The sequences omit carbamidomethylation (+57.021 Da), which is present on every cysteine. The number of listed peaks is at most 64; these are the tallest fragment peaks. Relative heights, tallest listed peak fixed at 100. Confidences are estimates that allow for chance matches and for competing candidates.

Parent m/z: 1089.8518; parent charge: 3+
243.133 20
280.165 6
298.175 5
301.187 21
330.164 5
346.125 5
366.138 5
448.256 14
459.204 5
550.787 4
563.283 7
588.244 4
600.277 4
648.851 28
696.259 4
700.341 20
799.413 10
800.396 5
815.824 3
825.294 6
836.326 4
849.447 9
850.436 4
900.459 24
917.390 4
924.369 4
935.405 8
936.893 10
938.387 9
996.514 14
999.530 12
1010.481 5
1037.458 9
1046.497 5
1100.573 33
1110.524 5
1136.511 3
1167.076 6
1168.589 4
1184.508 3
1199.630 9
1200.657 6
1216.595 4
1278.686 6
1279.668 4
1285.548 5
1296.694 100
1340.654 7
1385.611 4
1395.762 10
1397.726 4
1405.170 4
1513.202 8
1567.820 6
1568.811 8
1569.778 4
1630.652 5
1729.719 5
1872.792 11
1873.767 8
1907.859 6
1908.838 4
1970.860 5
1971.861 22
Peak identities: 301.19 (y3) | 448.26 (y4) | 563.28 (y5) | 700.34 (y6) | 799.41 (y7) | 900.46 (y8) | 999.53 (y9) | 1100.57 (y10) | 550.79 (y10(2+)) | 1199.63 (y11) | 1296.69 (y12) | 648.85 (y12(2+)) | 1395.76 (y13) | 1567.82 (y15) | 1010.48 (y19(2+)) | 1110.52 (y21(2+)) | 1167.08 (y22(2+)) | 1216.60 (y23(2+)) | 1340.65 (y25(2+)) | 1405.17 (y26(2+)) | 1513.20 (y28(2+)) | 243.13 (b2) | 330.16 (b3) | 459.20 (b4) | 588.24 (b5) | 836.33 (b7) | 935.41 (b8) | 1385.61 (b12) | 1872.79 (b17) | 936.89 (b17(2+)) | 1971.86 (b18) | 1278.69 (y12-H2O) | 1279.67 (y12-NH3) | 917.39 (b8-H2O) | 1907.86 (b18-CH4SO) | 280.17 (PVT-H2O internal) | 298.18 (PVT internal) | 346.13 (ESE internal) | 1568.81 (y15 iso1)
Peptide: LESEETM[Oxidation]VLEAHDAQ[Deamidated]GDVPVTVTVHDFPGK (confidence 0.90)
Chemical formula: C141H219N35O52S
Calculated monoisotopic mass: 3266.5289 Da
Cleavages seen: 21 of 29
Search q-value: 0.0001
Observed mass: 3266.534 Da

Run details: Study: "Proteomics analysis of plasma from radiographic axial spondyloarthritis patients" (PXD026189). Source organism: Homo sapiens. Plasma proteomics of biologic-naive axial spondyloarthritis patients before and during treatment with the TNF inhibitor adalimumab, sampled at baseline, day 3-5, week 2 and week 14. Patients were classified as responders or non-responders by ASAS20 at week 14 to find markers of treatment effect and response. The sample: material: depleted plasma; treatment: adalimumab; clinical group: axial spondyloarthritis, non-responder. Protein digestion was performed with trypsin. Note that the instrument was Q Exactive HF.